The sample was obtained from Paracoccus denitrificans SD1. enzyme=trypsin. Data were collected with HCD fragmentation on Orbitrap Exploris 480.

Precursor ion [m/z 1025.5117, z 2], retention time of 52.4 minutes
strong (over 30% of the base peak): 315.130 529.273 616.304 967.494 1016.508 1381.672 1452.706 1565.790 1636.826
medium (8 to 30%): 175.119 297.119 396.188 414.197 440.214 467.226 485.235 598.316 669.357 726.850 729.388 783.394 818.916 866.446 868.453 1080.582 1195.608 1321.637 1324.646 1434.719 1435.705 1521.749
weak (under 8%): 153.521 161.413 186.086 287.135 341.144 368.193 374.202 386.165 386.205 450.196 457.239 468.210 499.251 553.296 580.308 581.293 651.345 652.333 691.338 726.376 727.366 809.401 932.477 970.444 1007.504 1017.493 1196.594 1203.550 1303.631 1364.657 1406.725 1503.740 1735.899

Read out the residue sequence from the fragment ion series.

Neutral mass 2049.009 Da (precursor m/z 1025.5117, 2+).

y ions read from the C-terminal end; the starting point is water plus a proton (19.018):
y1 175.119: +156.101 = R
y 529.273: +354.154 = a gap that this step does not resolve
y 616.304: +87.031 = S
y 729.388: +113.084 = L/I
y 866.446: +137.058 = H
y 967.494: +101.048 = T
y 1080.582: +113.088 = L/I
y 1195.608: +115.026 = D
y 1324.646: +129.038 = E
y 1381.672: +57.026 = G
y 1452.706: +71.034 = A
y 1565.790: +113.084 = L/I
y 1636.826: +71.036 = A
y 1735.899: +99.073 = V
From the last y ion up to MH+: 314.12 = a gap that this step does not resolve

b series from the N-terminal end, starting value H+ (1.007):
b 315.130: +314.123 = possibly Q + W (order not shown)
b 414.197: +99.067 = V
b 485.235: +71.038 = A
b 598.316: +113.081 = L/I
b 669.357: +71.041 = A
b 726.376: +57.019 = G
b 970.444: +244.068 = possibly D + E (order not shown)
b 1321.637: +351.193 = a gap that this step does not resolve
b 1434.719: +113.082 = L/I
b 1521.749: +87.030 = S

From these steps alone: [314.123]VALAGEDLTHLS[354.154]R. Each L may be isoleucine.

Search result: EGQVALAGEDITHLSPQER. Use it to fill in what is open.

314.123: EGQ, 314.123 by calculation
354.154: PQE, 354.154 by calculation
Total: 2049.013 Da calculated, 2049.009 Da from the precursor.

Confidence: 0.99
Fragment matches:
  175.12 y1+
  186.09 int GQ
  287.14 a3+
  297.12 b3-H2O+
  315.13 b3+
  386.21 a4+
  396.19 b4-H2O+
  414.20 b4+
  457.24 a5+
  467.23 b5-H2O+
  468.21 b5-NH3+
  485.24 b5+
  529.27 y4+
  580.31 b6-H2O+
  581.29 b6-NH3+
  598.32 b6+
  616.30 y5+
  651.35 b7-H2O+
  652.33 b7-NH3+
  669.36 b7+
  691.34 y12++
  726.38 b8+
  726.85 y13++
  729.39 y6+
  783.39 y14++
  818.92 y15++
  866.45 y7+
  868.45 y16++
  932.48 y17++
  967.49 y8+
  970.44 b10+
  1016.51 precursor-H2O++
  1080.58 y9+
  1195.61 y10+
  1303.63 b13-H2O+
  1321.64 b13+
  1324.65 y11+
  1381.67 y12+
  1406.73 a14+
  1434.72 b14+
  1452.71 y13+
  1503.74 b15-H2O+
  1521.75 b15+
  1565.79 y14+
  1636.83 y15+
  1735.90 y16+